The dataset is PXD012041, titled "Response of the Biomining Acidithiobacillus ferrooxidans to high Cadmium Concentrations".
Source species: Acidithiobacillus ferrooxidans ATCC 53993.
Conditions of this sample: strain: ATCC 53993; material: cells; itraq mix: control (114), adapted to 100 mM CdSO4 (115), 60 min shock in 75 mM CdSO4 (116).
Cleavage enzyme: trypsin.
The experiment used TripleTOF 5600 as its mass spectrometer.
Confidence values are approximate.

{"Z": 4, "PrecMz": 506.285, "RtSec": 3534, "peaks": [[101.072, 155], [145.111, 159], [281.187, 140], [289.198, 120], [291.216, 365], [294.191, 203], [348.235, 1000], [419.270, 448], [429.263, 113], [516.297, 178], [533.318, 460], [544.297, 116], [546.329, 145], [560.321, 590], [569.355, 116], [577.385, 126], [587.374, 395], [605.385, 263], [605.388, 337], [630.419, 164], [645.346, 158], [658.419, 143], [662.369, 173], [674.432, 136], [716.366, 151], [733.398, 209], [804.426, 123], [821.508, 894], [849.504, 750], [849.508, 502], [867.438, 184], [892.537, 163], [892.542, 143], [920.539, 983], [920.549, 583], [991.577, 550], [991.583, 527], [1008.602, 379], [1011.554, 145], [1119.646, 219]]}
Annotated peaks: 101.072 is immonium Q; 145.111 is tag ion; 291.216 is y1; 294.191 is b3-H2O^2; 348.235 is y2; 419.270 is y3; 516.297 is y4-NH3; 533.318 is y4; 560.321 is b8^2; 577.385 is a3; 587.374 is b3-H2O; 605.385 is b3; 662.369 is y5; 716.366 is y6-NH3; 733.398 is y6; 804.426 is y7; 849.508 is b5; 920.549 is b6; 991.583 is b7; 1119.646 is b8
Best hit: (itraq4)-K(itraq4)STPFAAQVAAENAGK(itraq4)
Certainty: 99%
Lower-ranked matches: -
PTMs: an iTRAQ 4-plex tag on the N-terminus, an iTRAQ 4-plex tag on K1 and an iTRAQ 4-plex tag on K16
Monoisotopic mass: 2021.1271 Da
Bonds covered: 12 of 15
Species: Acidithiobacillus ferrooxidans
Measured neutral mass: 2021.111 Da
Residues whose order the peaks leave open: K1-T3, P4-F5